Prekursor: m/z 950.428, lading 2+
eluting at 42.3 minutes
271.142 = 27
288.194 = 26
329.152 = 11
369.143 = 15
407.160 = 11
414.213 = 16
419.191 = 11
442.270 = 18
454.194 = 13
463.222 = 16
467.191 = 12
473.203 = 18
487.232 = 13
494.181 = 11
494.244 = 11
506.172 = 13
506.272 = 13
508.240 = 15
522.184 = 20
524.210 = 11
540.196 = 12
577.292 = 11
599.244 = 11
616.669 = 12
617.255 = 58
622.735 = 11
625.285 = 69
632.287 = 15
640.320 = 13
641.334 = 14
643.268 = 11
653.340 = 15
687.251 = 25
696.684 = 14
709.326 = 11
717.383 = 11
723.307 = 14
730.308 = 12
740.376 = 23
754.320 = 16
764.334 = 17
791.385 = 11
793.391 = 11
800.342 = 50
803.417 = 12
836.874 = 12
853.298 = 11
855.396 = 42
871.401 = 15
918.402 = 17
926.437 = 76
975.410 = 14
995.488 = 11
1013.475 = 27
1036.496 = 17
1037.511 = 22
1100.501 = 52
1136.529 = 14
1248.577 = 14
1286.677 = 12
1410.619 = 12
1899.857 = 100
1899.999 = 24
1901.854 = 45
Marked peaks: 506.27 [y4], 653.34 [y5], 740.38 [y6], 800.34 [b7], 855.40 [y7], 926.44 [y8], 1013.48 [y9], 1036.50 [y10-CH4SO], 1100.50 [y10], 1410.62 [y12]
Best match: LDSSSYFSSADSFAM[Oxidation]IR
Match probability: 99%
Other contenders: none
Modified residues: oxidation on M15
Calculated mass: 1898.8356 Da
Cleavages seen: 8 of 16
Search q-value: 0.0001
Source protein: Succinyl-CoA:3-ketoacid-coenzyme A transferase subunit B (CCNA_00207, A0A0H3C682)
Location: 77-93
Protein's organism: Caulobacter vibrioides
Observed mass: 1898.841 Da

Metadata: Sample: Caulobacter vibrioides NA1000. Recorded for this sample: strain: NA1000; medium: PYE. The sample was digested using trypsin. Acquired on timsTOF Pro.